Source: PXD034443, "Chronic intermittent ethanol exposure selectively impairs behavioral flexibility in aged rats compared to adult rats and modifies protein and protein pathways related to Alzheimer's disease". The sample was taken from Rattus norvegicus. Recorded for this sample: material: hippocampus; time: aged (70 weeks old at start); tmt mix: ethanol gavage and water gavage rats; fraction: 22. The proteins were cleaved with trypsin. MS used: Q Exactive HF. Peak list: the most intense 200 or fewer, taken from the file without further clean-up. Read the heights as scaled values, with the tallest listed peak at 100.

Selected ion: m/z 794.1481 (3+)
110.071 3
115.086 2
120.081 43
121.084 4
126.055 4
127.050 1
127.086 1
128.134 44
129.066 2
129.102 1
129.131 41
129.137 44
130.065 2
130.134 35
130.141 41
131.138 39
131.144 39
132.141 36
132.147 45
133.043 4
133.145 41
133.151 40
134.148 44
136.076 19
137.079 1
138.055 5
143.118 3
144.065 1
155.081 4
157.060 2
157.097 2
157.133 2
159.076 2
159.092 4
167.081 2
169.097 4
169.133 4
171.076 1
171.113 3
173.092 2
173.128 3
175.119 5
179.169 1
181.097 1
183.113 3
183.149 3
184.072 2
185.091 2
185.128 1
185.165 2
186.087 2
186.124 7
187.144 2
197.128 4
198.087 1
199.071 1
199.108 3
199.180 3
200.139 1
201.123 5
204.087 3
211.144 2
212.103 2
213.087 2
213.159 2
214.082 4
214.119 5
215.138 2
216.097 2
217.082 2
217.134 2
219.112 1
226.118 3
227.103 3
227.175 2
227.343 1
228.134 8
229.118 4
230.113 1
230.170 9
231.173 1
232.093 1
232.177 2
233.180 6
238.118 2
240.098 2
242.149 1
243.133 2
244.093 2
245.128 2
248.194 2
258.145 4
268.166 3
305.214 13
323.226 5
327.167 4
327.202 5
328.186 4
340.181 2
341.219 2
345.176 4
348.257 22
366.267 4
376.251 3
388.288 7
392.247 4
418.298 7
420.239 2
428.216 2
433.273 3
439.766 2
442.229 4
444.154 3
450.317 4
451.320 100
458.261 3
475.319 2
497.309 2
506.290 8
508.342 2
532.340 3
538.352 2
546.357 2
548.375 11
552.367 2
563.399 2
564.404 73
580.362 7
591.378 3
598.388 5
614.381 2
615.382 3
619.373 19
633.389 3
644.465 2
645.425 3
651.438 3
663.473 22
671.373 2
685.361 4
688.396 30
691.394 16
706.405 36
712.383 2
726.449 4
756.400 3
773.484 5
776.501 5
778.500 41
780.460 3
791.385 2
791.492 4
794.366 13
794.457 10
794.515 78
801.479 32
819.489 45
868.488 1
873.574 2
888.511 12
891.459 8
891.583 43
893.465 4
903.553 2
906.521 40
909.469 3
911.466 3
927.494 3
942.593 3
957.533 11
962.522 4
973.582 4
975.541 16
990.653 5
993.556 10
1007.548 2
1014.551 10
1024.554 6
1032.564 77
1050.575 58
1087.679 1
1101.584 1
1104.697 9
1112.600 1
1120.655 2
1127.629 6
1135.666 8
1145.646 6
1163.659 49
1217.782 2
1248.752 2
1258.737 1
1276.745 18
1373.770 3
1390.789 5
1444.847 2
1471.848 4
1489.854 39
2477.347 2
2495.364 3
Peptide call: (tmtpro)-SNLSLSSGLLNVLDVLK(tmtpro)
Chance of being right: 99%
PTMs: a TMTpro tag on the N-terminus and a TMTpro tag on K17 | Error: -0.4 ppm | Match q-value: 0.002 | Protein: Guanine deaminase (Gda, Q9WTT6) | Position in protein: 304-320 | Organism: Rattus norvegicus | Measured neutral mass: 2379.422 Da | Order not fixed by the main ion series: none
Peak annotations: y1 at 451.320 | b8-H2O at 1032.564 | y2 at 564.404 | b8 at 1050.575 | b9 at 1163.659 | reporter at 132.147 | b5 at 819.489 | reporter at 129.137 | reporter at 134.148 | reporter at 128.134 | y5 at 891.583 | reporter at 129.131 | reporter at 130.141 | y4 at 778.500 | reporter at 133.145 | reporter at 133.151 | b6 at 906.521 | reporter at 131.138 | reporter at 131.144 | b12 at 1489.854 | b4 at 706.405 | reporter at 132.141 | reporter at 130.134 | b5-H2O at 801.479 | b4-H2O at 688.396 | y3 at 663.473 | b3 at 619.373 | b10 at 1276.745 | b7-H2O at 975.541 | intact tag at 305.214 | b6-H2O at 888.511 | b7 at 993.556 | y7 at 1104.697 | int(NL) at 228.134 | b2 at 506.290 | a9 at 1135.666 | int(NV-CO) at 186.124 | b9-H2O at 1145.646 | b11 at 1390.789 | y6 at 990.653 | int(LS) at 201.123 | int(LNV) at 327.202 | int(NV) at 214.119 | b1 at 392.247 | int(NVLD) at 442.229 | b12-H2O at 1471.848 | int(VLD) at 328.186 | a5 at 791.492 | int(SSG-H2O) at 214.082 | int(SGL) at 258.145 | int(LD) at 229.118 | int(LSSG) at 345.176 | int(LS-H2O) at 183.113 | int(GL) at 171.113 | b11-NH3 at 1373.770 | int(LS-CO) at 173.128 | a3 at 591.378 | int(GL-CO) at 143.118 | int(LL-CO) at 199.180 | y5-H2O at 873.574 | int(LLN) at 341.219 | y8 at 1217.782 | a10 at 1248.752 | int(VL-CO) at 185.165 | int(LL) at 227.175 | int(VL) at 213.159 | int(SSG) at 232.093 | b10-H2O at 1258.737 | int(NL-CO) at 200.139